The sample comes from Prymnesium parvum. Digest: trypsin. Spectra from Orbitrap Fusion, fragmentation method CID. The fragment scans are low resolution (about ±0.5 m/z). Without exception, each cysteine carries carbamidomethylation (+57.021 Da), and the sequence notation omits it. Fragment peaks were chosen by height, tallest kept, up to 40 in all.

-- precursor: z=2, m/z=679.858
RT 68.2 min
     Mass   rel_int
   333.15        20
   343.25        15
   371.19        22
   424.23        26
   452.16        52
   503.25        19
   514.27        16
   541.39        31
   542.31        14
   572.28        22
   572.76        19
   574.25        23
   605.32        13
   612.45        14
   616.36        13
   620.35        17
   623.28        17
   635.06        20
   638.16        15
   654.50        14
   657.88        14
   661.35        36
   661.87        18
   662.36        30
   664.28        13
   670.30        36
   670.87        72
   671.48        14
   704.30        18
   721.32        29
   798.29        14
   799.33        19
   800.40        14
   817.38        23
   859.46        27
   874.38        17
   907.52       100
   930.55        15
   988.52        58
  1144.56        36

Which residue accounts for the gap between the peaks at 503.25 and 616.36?
Here the gap is 113.11, a match for leucine or isoleucine (L/I) with its residue mass of 113.08.

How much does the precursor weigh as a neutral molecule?
The value is 1357.701 Da, the product of (m/z − 1.00728) and 2.

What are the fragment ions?
503.25 [y4] | 616.36 [y5] | 859.46 [y7] | 988.52 [y8] | 1144.56 [y10] | 572.76 [y10(2+)] | 623.28 [y11(2+)] | 371.19 [b4] | 343.25 [a4] | 670.87 [parent-H2O(2+)]

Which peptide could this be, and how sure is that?
ITGVENEIEQVK
Probability correct: 99%

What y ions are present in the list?
y4, y5, y7, y8, y10 and y11.

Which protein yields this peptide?
Crinkler (CRN) family protein (AB1Y20_007406, A0AB34IUX1), residues 12 to 23 (other genes whose proteins hold it: 3).

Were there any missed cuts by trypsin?
No missed cleavages.

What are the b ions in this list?
b4.